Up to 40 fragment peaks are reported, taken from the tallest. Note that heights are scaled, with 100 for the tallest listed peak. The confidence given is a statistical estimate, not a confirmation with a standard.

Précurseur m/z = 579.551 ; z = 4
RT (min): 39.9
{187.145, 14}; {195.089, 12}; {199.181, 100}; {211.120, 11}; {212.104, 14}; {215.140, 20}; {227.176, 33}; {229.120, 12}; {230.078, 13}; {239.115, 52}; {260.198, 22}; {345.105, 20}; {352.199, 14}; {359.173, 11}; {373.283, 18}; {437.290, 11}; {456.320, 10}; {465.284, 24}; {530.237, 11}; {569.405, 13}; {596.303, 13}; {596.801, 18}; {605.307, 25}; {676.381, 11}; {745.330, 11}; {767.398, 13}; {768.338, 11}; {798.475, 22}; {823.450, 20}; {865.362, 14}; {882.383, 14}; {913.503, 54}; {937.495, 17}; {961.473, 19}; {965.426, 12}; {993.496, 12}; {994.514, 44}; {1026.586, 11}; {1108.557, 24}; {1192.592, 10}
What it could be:
1. IITHPNFNGNTLDNDIM(diox)LIK (strong, 85%)
Elemental formula: C101H163N27O33S
Monoisotopic mass: 2314.1627 Da
Bonds covered: 11 of 19
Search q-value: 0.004
Taxon: Sus scrofa
Neutral mass: 2314.175 Da
Stretches of unproven order: T3-H4, P5-N6, D13-M17, I19-K20
Identified fragments: y3++ at 187.145, a2 at 199.181, int(TH-CO) at 211.120, int(PN) at 212.104, int(IT) at 215.140, b2 at 227.176, int(LD) at 229.120, int(DN) at 230.078, int(TH) at 239.115, y2 at 260.198, int(DND) at 345.105, int(ITH) at 352.199, int(PNF) at 359.173, y3 at 373.283, a4 at 437.290, b4 at 465.284, int(PNFNG) at 530.237, b11-H2O++ at 596.303, b11-H2O++ isotope at 596.801, b11++ at 605.307, b6 at 676.381, b7 at 823.450, b8 at 937.495, y8 at 993.496, b9 at 994.514, b10 at 1108.557

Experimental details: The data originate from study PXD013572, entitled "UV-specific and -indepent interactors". This sample is of Homo sapiens origin. Experimental condition: strain: U2OS Flp-In/T-REx; material: cells, chromatin-enriched fraction; treatment: UV-C irradiation; dose: 20 J/m2; time: 1 h after UV; medium: DMEM with 10% fetal bovine serum. The proteins underwent trypsin digestion. Fragmentation was carried out by HCD, with Q Exactive as the instrument.